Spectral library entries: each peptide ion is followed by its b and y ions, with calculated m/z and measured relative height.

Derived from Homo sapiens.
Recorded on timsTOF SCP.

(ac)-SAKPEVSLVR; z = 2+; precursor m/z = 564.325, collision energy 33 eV
274.187[20] (y2)
329.182[26] (b3)
426.235[72] (b4)
474.303[68] (y4)
555.277[19] (b5)
573.372[88] (y5)
702.414[70] (y6)
799.467[100] (y7)
927.562[63] (y8)

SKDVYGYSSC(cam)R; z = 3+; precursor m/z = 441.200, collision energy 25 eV
331.161[24] (b3)
335.150[22] (y2)
365.153[39] (y6++)
422.182[68] (y3)
430.230[25] (b4)
494.225[15] (b9++)
509.214[100] (y4)
593.293[10] (b5)
650.314[8] (b6)
672.277[25] (y5)
729.298[24] (y6)
813.378[25] (b7)

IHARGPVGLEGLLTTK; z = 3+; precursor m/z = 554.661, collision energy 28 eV
248.160[39] (y2)
322.187[25] (b3)
349.208[40] (y3)
366.219[30] (b7++)
394.730[39] (b8++)
437.766[41] (y8++)
451.272[45] (b9++)
462.292[27] (y4)
515.793[19] (b10++)
535.310[69] (b5)
544.304[100] (b11++)
575.376[10] (y5)
600.846[35] (b12++)
632.398[44] (y6)
706.417[67] (y14++)
731.431[35] (b7)
761.440[21] (y7)
774.946[28] (y15++)
788.453[22] (b8)
901.537[23] (b9)
1030.579[21] (b10)
1087.601[10] (b11)

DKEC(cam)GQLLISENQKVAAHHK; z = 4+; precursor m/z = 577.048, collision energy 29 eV
244.129[37] (b2)
284.172[35] (y2)
359.645[100] (b6++)
373.172[57] (b3)
416.187[12] (b7++)
421.231[32] (y3)
472.729[55] (b8++)
492.268[33] (y4)
516.789[52] (y9++)
529.271[39] (b9++)
533.202[13] (b4)
563.305[32] (y5)
581.310[32] (y10++)
590.224[34] (b5)
624.826[82] (y11++)
662.373[30] (y6)
681.368[60] (y12++)
718.282[55] (b6)
737.910[45] (y13++)
790.468[33] (y7)
794.452[40] (y14++)
831.367[40] (b7)
907.459[21] (b16++)
944.451[36] (b8)
1032.570[25] (y9)
1161.612[20] (y10)

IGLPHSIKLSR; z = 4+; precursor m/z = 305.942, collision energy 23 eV
262.151[38] (y2)
303.174[90] (b6++)
375.235[100] (y3)
420.756[87] (y7++)
480.305[65] (b9++)
503.330[52] (y4)
616.414[62] (y5)
703.446[57] (y6)